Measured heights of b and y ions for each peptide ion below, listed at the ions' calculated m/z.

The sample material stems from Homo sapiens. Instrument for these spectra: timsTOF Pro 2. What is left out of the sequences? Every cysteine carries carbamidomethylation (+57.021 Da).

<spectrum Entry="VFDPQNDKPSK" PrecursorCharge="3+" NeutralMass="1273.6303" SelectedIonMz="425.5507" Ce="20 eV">
<mz>247.144 331.198 362.171 408.714 457.241 514.754 574.320 588.288 688.362 816.421 913.474</mz>
<intensity>25 19 23 23 100 57 16 56 19 16 11</intensity>
<label>"b2" "y3" "b3" "y7 2+" "y8 2+" "y9 2+" "y5" "y10 2+" "y6" "y7" "y8"</label>
</spectrum>

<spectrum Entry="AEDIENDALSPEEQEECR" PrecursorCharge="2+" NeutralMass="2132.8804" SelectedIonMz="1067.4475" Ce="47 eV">
<mz>787.310 850.336 858.348 971.432 979.379 1076.431 1163.463 1276.547</mz>
<intensity>31 93 65 35 73 52 61 100</intensity>
<label>"b7" "y6" "b8" "b9" "y7" "y8" "y9" "y10"</label>
</spectrum>

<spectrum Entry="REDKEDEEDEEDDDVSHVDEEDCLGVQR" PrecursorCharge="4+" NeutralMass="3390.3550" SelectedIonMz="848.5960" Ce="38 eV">
<mz>366.695 387.175 401.178 402.246 459.267 516.217 572.352 573.731 638.252 658.315 702.773 732.382 760.287 773.342 847.409 875.314 879.392 968.364 976.452 994.419 1031.428 1036.894 1105.494 1123.461 1180.975 1220.521 1319.590 1456.649</mz>
<intensity>100 52 46 41 49 57 51 96 47 54 57 65 53 42 35 49 64 57 10 47 33 54 45 34 32 31 35 27</intensity>
<label>"y6 2+" "b6 2+" "b3" "y3" "y4" "b8 2+" "y5" "b9 2+" "b10 2+" "b5" "b11 2+" "y6" "b12 2+" "b6" "y7" "b14 2+" "y15 2+" "b16 2+" "y8" "y17 2+" "b8" "b17 2+" "y9" "y19 2+" "y20 2+" "y10" "y11" "y12"</label>
</spectrum>

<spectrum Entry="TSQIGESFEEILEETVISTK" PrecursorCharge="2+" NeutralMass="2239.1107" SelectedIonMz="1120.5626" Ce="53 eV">
<mz>317.146 335.193 430.230 448.277 487.251 547.345 616.294 648.393 703.326 777.435 850.394 906.478 979.437 1019.562 1108.479 1132.646 1221.563 1261.689</mz>
<intensity>63 75 42 88 37 73 100 74 58 68 65 93 52 77 16 44 48 6</intensity>
<label>"b3" "y3" "b4" "y4" "b5" "y5" "b6" "y6" "b7" "y7" "b8" "y8" "b9" "y9" "b10" "y10" "b11" "y11"</label>
</spectrum>

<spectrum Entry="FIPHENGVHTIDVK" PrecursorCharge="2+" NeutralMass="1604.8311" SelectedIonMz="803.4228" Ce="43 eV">
<mz>246.181 261.160 361.208 474.292 495.271 575.340 624.314 712.399 738.357 795.378 811.467 868.489 894.447 982.532 1031.506 1111.574 1132.553 1248.633 1345.686 1360.664</mz>
<intensity>29 40 33 49 21 100 30 40 14 34 32 45 42 27 25 47 17 25 69 50</intensity>
<label>"y2" "b2" "y3" "y4" "b4" "y5" "b5" "y6" "b6" "b7" "y7" "y8" "b8" "y9" "b9" "y10" "b10" "y11" "y12" "b12"</label>
</spectrum>

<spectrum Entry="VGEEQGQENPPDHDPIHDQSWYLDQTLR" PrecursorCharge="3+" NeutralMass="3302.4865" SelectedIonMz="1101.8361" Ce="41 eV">
<mz>517.309 543.241 745.420 857.364 908.484 971.406 1118.525 1167.051 1381.134</mz>
<intensity>70 82 40 96 52 100 100 64 69</intensity>
<label>"y4" "b5" "y6" "b8" "y7" "b9" "y18 2+" "y19 2+" "y23 2+"</label>
</spectrum>

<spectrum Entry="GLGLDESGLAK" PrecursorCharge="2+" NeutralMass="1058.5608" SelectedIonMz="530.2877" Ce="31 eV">
<mz>331.234 341.218 388.255 475.287 604.330 672.320 719.357 832.441 889.463</mz>
<intensity>31 36 49 52 59 31 100 18 73</intensity>
<label>"y3" "b4" "y4" "y5" "y6" "b7" "y7" "y8" "y9"</label>
</spectrum>

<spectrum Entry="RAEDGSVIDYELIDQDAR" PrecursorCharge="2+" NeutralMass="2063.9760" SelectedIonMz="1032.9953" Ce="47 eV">
<mz>246.156 357.188 361.183 472.215 489.242 529.237 604.269 616.269 715.337 717.353 828.421 830.437 943.448 959.479 1106.511 1122.543 1235.554 1237.570 1348.638 1350.654 1449.722 1461.722 1576.749 1593.776 1704.807</mz>
<intensity>59 16 1 100 71 20 19 38 9 5 13 20 69 5 12 35 10 11 12 1 13 12 3 24 7</intensity>
<label>"y2" "b3" "y3" "b4" "y4" "b5" "y5" "b6" "b7" "y6" "b8" "y7" "b9" "y8" "b10" "y9" "b11" "y10" "b12" "y11" "y12" "b13" "b14" "y14" "b15"</label>
</spectrum>

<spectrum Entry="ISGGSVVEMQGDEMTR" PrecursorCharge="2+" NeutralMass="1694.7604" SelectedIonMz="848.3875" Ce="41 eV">
<mz>276.167 315.166 402.198 407.207 501.267 536.250 600.335 651.277 708.298 729.378 836.357 860.418 967.397 988.477 1045.498 1096.440 1160.525 1195.508 1294.577 1381.609 1438.630 1495.652 1582.684</mz>
<intensity>17 18 24 8 41 18 50 27 96 41 100 16 54 14 12 40 9 50 8 11 2 13 8</intensity>
<label>"y2" "b4" "b5" "y3" "b6" "y4" "b7" "y5" "y6" "b8" "y7" "b9" "y8" "b10" "b11" "y9" "b12" "y10" "y11" "y12" "y13" "y14" "y15"</label>
</spectrum>

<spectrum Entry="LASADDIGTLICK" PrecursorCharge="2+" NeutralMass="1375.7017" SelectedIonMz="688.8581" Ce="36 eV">
<mz>272.160 307.143 343.198 420.228 533.312 573.251 634.359 686.336 691.381 804.465 919.492 957.489 1034.519 1105.556 1192.588</mz>
<intensity>38 72 71 47 55 62 64 100 67 100 74 25 97 67 90</intensity>
<label>"b3" "y2" "b4" "y3" "y4" "b6" "y5" "b7" "y6" "y7" "y8" "b10" "y9" "y10" "y11"</label>
</spectrum>

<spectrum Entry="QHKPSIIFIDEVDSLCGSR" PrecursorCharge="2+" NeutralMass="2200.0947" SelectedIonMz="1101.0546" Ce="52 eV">
<mz>266.125 394.220 679.319 804.473 893.415 1022.457 1397.637</mz>
<intensity>100 74 64 66 45 51 30</intensity>
<label>"b2" "b3" "y6" "b7" "y8" "y9" "y12"</label>
</spectrum>

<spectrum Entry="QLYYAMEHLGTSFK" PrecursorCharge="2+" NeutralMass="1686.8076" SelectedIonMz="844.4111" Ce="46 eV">
<mz>294.181 381.213 405.213 539.282 568.277 652.366 789.425 918.468 1049.508 1120.546 1283.609 1446.672 1559.756</mz>
<intensity>94 100 61 94 50 53 59 83 94 69 43 43 67</intensity>
<label>"y2" "y3" "b3" "y5" "b4" "y6" "y7" "y8" "y9" "y10" "y11" "y12" "y13"</label>
</spectrum>

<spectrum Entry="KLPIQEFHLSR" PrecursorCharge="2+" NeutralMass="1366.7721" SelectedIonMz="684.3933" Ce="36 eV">
<mz>375.235 452.323 512.294 580.382 659.362 788.405 916.464 1029.548 1106.636 1126.600 1239.684</mz>
<intensity>45 49 45 27 100 66 82 65 36 68 57</intensity>
<label>"y3" "b4" "y4" "b5" "y5" "y6" "y7" "y8" "b9" "y9" "y10"</label>
</spectrum>

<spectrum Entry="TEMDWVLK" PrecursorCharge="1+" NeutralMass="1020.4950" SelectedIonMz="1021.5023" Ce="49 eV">
<mz>359.265 477.165 545.345 663.244 762.313 791.412 875.397</mz>
<intensity>77 97 93 49 35 41 100</intensity>
<label>"y3" "b4" "y4" "b5" "b6" "y6" "b7"</label>
</spectrum>